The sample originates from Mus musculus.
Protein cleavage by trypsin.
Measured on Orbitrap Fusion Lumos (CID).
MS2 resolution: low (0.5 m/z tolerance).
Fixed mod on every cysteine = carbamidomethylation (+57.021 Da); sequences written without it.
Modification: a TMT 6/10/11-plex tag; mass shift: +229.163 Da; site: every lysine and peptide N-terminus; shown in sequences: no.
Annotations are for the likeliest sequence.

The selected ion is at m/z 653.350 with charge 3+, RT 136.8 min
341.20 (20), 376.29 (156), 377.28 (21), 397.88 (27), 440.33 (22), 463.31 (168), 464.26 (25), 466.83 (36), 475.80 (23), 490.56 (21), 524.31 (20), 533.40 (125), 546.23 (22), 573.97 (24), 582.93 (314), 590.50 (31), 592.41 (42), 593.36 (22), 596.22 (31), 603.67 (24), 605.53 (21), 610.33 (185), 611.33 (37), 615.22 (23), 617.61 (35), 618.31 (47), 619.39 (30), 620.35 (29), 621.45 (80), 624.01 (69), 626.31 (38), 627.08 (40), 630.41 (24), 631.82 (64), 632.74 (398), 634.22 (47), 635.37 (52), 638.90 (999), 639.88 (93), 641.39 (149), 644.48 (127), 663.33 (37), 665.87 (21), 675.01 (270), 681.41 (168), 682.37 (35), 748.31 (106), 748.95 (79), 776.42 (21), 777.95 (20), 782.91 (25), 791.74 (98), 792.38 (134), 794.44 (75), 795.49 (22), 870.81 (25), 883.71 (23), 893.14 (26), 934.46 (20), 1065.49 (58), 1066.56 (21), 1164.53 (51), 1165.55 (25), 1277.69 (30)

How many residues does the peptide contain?
Number of residues: 15.

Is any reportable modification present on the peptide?
Yes, namely oxidation on M13.

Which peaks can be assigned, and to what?
376.29: y1 +K, 463.31: y2 +S, 610.33: y3 +M(+15.99), 681.41: y4 +A, 341.20: y4^2, 794.44: y5 +L, 792.38: b6, 440.33: b7^2 +S, 475.80: b8^2 +A, 1065.49: b9 +D, 533.40: b9^2, 1164.53: b10 +V, 582.93: b10^2, 1277.69: b11 +L, 638.90: b11^2, 675.01: b12^2 +A, 748.31: b13^2 +M(+15.99), 791.74: b14^2 +S, 592.41: y3-18, 776.42: y5-18, 377.28: y1 13C, 464.26: y2 13C, 611.33: y3 13C, 682.37: y4 13C, 795.49: y5 13C, 1066.56: b9 13C, 1165.55: b10 13C

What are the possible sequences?
VSSMSASADVLAM(+15.99)SK
Confidence in the match: almost certain
Other possibilities: none close

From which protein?
Cytochrome b-c1 complex subunit Rieske, mitochondrial (Uqcrfs1, Q9CR68), residues 137 to 151.

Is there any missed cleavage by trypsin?
Zero missed sites.

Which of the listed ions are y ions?
y1, y2, y3, y4 and y5.

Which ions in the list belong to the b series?
b6, b7, b8, b9, b10, b11, b12, b13 and b14.